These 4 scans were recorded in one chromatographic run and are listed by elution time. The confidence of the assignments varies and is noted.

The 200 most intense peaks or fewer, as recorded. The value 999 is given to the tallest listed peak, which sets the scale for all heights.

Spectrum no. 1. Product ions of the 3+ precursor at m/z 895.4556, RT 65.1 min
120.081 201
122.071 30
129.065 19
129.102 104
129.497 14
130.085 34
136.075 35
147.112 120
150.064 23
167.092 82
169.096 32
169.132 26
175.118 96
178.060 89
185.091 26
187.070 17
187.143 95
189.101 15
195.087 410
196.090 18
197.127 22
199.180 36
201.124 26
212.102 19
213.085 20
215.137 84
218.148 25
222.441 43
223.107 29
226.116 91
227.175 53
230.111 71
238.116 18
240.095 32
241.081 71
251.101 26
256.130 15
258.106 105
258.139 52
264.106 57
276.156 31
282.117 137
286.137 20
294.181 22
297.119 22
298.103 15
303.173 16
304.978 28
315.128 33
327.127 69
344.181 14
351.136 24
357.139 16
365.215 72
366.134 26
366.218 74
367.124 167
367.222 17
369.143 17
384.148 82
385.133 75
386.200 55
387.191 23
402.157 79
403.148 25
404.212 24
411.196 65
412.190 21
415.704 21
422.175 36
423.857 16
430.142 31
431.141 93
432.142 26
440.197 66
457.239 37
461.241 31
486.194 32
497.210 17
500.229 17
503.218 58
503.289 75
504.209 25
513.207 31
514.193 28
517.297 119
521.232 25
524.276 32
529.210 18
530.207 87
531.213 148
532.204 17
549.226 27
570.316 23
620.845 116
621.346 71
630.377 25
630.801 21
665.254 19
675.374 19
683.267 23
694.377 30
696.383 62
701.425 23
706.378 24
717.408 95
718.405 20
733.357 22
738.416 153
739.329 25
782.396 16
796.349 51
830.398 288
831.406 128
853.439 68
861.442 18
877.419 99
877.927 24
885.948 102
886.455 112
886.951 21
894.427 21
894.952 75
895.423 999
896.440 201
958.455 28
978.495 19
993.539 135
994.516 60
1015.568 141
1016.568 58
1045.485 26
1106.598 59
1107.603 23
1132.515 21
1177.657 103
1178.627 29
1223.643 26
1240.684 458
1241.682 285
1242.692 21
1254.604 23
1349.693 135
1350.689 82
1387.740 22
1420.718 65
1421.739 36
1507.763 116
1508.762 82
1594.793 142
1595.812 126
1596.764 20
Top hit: VPPSSPAC[Carbamidomethyl]VSGRAGPHRGNATSFVFK at M+1
Certainty: 55%
Observed mass: 2683.345 Da (M+1 peak)
Fragment ions: 120.081 -> imm(F); 129.102 -> y1-H2O; 130.085 -> y1-NH3; 147.112 -> y1; 169.132 -> a2; 197.127 -> b2; 294.181 -> b3; 457.239 -> y8^2; 782.396 -> y7-NH3; 877.419 -> b9-H2O; 885.948 -> b18^2; 886.455 -> b18^2 iso1; 886.951 -> b18^2 iso2; 978.495 -> b20^2; 1420.718 -> b15

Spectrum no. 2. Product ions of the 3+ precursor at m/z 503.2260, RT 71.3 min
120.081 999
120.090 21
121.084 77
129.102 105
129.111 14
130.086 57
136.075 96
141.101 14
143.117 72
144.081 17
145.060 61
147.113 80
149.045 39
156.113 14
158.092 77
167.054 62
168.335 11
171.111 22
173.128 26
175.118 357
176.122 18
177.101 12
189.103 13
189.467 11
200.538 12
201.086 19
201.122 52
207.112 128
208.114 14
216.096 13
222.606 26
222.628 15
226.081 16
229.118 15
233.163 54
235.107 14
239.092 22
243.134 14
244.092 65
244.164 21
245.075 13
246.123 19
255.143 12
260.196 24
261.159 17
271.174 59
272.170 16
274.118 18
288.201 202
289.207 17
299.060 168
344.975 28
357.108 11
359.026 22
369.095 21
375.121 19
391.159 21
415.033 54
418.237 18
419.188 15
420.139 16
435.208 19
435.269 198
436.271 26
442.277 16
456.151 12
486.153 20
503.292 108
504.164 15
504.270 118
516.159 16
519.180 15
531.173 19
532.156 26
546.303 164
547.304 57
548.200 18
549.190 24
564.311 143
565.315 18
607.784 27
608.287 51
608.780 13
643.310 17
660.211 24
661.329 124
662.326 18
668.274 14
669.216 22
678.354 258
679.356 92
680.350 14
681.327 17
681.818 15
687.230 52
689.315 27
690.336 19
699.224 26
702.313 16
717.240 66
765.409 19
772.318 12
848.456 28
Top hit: GSFSEQGINEFLR, carrying an aluminium ion in place of three protons (+23.958 Da) at an undetermined site
Certainty: 90%
Observed mass: 1506.656 Da
Fragment ions: 120.081 -> imm(F); 121.084 -> imm(F) iso1; 129.111 -> imm(R); 143.117 -> int GI-CO; 145.060 -> b2; 158.092 -> y1-NH3; 171.111 -> int GI; 175.118 -> y1; 176.122 -> y1 iso1; 207.112 -> int SF-CO; 208.114 -> int SF-CO iso1; 216.096 -> int NE-CO; 226.081 -> int NE-H2O; 233.163 -> int FL-CO; 235.107 -> int SF; 244.092 -> int NE; 261.159 -> int FL; 271.174 -> y2-NH3; 274.118 -> b3-H2O; 288.201 -> y2; 289.207 -> y2 iso1; 369.095 -> int SE[Cation:Al]Q; 391.159 -> int NEF; 418.237 -> y3-NH3; 435.269 -> y3; 436.271 -> y3 iso1; 504.164 -> a5; 532.156 -> b5; 546.303 -> y4-H2O; 547.304 -> y4-H2O iso1; 564.311 -> y4; 565.315 -> y4 iso1; 608.780 -> y10^2; 660.211 -> b6; 661.329 -> y5-NH3; 678.354 -> y5; 679.356 -> y5 iso1; 699.224 -> b7-H2O; 717.240 -> b7; 848.456 -> y7

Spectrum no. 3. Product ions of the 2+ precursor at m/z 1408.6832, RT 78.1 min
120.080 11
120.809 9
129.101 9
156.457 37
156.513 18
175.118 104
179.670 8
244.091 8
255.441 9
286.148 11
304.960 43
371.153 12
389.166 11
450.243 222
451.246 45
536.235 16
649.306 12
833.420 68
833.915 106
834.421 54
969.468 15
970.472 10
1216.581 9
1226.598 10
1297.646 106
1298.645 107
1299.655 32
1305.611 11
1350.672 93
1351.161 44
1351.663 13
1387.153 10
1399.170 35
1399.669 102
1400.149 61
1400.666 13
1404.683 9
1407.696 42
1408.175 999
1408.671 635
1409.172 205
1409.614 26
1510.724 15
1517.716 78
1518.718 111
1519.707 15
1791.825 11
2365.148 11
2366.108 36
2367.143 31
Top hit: DSSVFILGNTDRPDASAVYLQDFQR at M+2
Certainty: 85%
Monoisotopic mass: 2813.3620 Da; Bond coverage: 10 of 24; Observed mass: 2815.352 Da (M+2 peak)
Fragment ions: 120.080 -> imm(F); 175.118 -> y1; 244.091 -> int QD; 286.148 -> y2-NH3; 371.153 -> b4-H2O; 389.166 -> b4; 450.243 -> y3; 451.246 -> y3 iso1; 536.235 -> b5; 649.306 -> b6; 833.420 -> y14^2; 833.915 -> y14^2 iso1; 834.421 -> y14^2 iso2; 969.468 -> y7; 970.472 -> y7 iso1; 1226.598 -> y10; 1297.646 -> y11; 1298.645 -> y11 iso1; 1299.655 -> y11 iso2; 1305.611 -> b12; 1399.170 -> parent-NH3^2; 1399.669 -> parent-NH3^2 iso1; 1517.716 -> b14; 1518.718 -> b14 iso1; 2365.148 -> b22

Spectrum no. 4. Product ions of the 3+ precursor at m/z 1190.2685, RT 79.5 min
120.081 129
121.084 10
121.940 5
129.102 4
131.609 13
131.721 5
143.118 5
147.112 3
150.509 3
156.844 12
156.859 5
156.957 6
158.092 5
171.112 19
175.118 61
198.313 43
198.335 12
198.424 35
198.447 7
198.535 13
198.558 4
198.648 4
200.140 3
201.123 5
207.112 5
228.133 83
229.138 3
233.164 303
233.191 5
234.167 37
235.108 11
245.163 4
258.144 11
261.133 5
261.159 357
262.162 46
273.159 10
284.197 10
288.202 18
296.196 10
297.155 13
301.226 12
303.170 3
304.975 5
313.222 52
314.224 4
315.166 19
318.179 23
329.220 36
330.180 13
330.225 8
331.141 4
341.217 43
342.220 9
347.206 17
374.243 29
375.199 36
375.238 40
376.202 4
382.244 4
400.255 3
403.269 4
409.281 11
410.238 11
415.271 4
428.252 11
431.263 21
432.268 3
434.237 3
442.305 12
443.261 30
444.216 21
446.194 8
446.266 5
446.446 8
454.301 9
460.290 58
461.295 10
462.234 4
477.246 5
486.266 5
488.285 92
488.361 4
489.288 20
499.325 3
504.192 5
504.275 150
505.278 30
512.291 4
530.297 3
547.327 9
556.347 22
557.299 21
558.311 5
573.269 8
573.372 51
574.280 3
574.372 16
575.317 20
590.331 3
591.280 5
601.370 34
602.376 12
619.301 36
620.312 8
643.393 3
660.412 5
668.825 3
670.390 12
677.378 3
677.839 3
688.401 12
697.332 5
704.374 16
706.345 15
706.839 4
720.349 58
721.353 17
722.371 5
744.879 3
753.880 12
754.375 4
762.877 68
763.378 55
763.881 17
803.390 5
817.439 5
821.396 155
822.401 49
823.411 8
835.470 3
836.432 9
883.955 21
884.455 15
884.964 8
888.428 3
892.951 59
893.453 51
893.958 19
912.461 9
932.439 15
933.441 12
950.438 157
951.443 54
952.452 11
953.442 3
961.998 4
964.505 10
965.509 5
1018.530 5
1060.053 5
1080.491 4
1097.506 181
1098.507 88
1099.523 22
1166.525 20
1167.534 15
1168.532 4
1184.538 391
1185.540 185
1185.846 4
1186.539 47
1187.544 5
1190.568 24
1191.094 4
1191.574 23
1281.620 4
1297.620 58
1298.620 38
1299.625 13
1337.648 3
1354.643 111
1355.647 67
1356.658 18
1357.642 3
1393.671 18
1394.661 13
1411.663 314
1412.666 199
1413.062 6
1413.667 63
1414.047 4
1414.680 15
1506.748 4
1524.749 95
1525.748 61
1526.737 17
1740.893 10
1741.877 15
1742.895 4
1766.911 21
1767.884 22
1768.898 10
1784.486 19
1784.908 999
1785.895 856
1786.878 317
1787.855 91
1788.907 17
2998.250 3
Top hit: LGALSGAGALGLASYGAHGAQFPDAYGKELFDKANK at M+3
Certainty: 60%
Observed mass: 3567.784 Da (M+3 peak)
Fragment ions: 120.081 -> imm(F); 121.084 -> imm(F) iso1; 129.102 -> y1-H2O; 143.118 -> a2; 147.112 -> y1; 171.112 -> b2; 261.159 -> y2; 262.162 -> y2 iso1; 315.166 -> y3-NH3; 443.261 -> y4-NH3; 460.290 -> y4; 461.295 -> y4 iso1; 557.299 -> y5-H2O; 575.317 -> y5; 704.374 -> y6-H2O; 835.470 -> y7; 912.461 -> b21^2; 964.505 -> y8; 965.509 -> y8 iso1; 1357.642 -> b29-NH3^2

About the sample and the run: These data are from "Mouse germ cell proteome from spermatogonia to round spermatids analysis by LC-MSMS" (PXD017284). Organism: Mus musculus. The sample was digested using trypsin. Note that the data were acquired on Q Exactive HF with HCD fragmentation.